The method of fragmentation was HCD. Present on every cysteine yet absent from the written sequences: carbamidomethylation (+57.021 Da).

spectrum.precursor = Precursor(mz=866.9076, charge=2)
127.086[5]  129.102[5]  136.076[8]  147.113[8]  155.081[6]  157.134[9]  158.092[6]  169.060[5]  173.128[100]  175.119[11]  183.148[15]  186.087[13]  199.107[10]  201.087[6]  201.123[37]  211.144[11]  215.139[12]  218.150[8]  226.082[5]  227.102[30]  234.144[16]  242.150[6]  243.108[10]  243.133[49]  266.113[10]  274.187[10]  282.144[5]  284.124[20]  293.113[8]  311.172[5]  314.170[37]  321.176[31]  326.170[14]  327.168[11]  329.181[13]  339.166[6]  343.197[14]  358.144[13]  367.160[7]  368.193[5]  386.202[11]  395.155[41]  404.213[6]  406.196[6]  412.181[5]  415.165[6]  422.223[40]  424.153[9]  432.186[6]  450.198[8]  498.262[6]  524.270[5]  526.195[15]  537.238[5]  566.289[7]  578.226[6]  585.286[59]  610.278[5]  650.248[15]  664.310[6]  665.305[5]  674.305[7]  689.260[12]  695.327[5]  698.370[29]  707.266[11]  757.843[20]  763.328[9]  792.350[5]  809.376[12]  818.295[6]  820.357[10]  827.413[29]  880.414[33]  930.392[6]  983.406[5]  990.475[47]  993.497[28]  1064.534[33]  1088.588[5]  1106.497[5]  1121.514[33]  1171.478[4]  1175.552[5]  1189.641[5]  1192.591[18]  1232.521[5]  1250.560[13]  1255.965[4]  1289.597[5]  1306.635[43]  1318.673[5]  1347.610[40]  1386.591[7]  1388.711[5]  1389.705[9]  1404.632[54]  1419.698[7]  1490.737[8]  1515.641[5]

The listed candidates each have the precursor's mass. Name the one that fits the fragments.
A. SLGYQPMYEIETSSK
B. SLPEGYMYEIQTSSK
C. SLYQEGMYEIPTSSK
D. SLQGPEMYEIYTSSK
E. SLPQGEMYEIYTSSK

D - SLQGPEMYEIYTSSK. The counts of b and y ions that match are 5 for A, 5 for B, 5 for C, 16 for D and 11 for E.

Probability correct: 0.99
Ions assigned:
- 173.13: a2
- 585.29: y5
- 1404.63: y12
- 243.13: int. EI
- 990.48: y8
- 1347.61: y11
- 422.22: y4
- 201.12: b2
- 1121.51: y9
- 321.18: y3
- 227.10: int. PE
- 827.41: y7
- 698.37: y6
- 284.12: int. GPE
- 757.84: y13-H2O²⁺
- 234.14: y2
- 650.25: int. PEMYE
- 358.14: int. PEM
- 329.18: b3
- 186.09: int. QG
- 1250.56: y10
- 215.14: int. EI-CO
- 386.20: b4
- 199.11: int. PE-CO
- 266.11: int. GPE-H2O
- 424.15: int. EMY
- 763.33: int. PEMYEI
- 293.11: int. YE
- 136.08: Imm-Y
- 147.11: y1
- 674.31: y11²⁺
- 158.09: int. QG-CO
- 415.17: int. GPEM
- 155.08: int. GP
- 242.15: int. LQ
- 404.21: y4-H2O
- 406.20: int. YEI
- 311.17: b3-H2O
- 665.31: y11-H2O²⁺
- 127.09: int. GP-CO
- 537.24: int. MYEI
- 368.19: b4-H2O
- 412.18: int. QGPE
- 129.10: y1-H2O